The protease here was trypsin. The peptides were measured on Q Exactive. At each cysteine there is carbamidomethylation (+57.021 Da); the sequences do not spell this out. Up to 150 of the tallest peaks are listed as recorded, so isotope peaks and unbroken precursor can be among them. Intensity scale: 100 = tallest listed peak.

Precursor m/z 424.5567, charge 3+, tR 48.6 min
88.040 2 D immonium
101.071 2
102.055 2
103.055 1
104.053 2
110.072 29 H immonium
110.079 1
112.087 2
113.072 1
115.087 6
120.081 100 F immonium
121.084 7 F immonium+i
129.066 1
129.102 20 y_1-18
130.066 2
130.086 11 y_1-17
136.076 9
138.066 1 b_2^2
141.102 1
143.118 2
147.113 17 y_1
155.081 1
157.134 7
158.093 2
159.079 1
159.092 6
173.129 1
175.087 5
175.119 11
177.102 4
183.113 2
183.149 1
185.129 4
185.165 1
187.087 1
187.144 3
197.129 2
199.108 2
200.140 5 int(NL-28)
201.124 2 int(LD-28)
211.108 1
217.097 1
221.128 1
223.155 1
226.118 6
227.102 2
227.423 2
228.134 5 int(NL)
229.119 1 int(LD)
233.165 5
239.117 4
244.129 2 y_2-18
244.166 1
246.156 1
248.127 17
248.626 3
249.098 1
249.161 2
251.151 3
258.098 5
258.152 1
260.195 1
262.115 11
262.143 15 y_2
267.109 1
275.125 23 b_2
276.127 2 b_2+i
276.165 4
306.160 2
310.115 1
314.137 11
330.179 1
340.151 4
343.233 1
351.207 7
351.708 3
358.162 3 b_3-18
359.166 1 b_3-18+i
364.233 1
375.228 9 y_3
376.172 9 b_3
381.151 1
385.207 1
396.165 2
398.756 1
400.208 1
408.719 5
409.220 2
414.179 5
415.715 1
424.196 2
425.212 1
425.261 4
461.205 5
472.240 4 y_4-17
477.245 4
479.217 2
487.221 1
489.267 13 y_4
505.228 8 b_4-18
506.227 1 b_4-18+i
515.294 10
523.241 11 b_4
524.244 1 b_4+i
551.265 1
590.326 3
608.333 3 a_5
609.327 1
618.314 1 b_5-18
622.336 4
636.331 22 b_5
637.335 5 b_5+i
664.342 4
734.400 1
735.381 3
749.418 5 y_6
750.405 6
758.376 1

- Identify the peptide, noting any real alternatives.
  HHTFLFNLDK, 99%

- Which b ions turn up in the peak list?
  b2, b3, b4 and b5.

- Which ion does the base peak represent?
  Peak m/z 120.081 -> F immonium: the immonium ion of phenylalanine.